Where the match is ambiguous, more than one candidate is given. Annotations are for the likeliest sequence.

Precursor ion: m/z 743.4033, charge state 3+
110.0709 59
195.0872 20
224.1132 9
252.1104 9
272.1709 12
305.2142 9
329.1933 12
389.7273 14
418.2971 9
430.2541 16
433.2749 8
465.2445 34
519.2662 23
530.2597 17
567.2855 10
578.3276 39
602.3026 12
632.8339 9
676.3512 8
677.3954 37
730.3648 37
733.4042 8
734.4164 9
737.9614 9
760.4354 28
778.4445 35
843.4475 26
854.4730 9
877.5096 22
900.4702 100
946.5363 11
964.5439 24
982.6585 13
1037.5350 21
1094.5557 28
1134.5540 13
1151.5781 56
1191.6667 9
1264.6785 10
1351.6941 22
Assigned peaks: 110.0709 immonium H, 195.0872 GH internal, 252.1104 GGH internal, 272.1709 y2+, 305.2142 intact tag, 329.1933 y3+, 465.2445 b1+, 519.2662 y10++, 578.3276 b2+, 602.3026 y5+, 632.8339 y13++, 676.3512 y14++, 677.3954 b3+, 730.3648 y7+, 760.4354 b4-H2O+, 778.4445 b4+, 843.4475 y8+, 877.5096 b5+, 900.4702 y9+, 946.5363 b6-H2O+, 964.5439 b6+, 1037.5350 y10+, 1094.5557 y11+, 1134.5540 y12-NH3+, 1151.5781 y12+, 1191.6667 b9+, 1351.6941 y14+
Best match: [+304.2071]-C[+57.0215]LVTVSIGGHGLGAC[+57.0215]LGPR
Certainty: 0.99
Chemical formula: C89[13C]7H163N27[15N]2O27S2; Calculated monoisotopic mass: 2227.1890 Da; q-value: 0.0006; Source protein: Filamin-C (FLNC, Q14315); Organism: Homo sapiens; Stretches of unproven order: G13-A14, C15-L16, P18-R19

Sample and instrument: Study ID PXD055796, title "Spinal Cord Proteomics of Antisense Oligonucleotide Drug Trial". The biological source of the sample is Homo sapiens. Sample details: run type: fraction series; material: spinal cord tissue; extract: high-pH reversed-phase peptide fraction; fraction: 24. Protease: trypsin. Instrument and fragmentation method: Orbitrap Astral, HCD.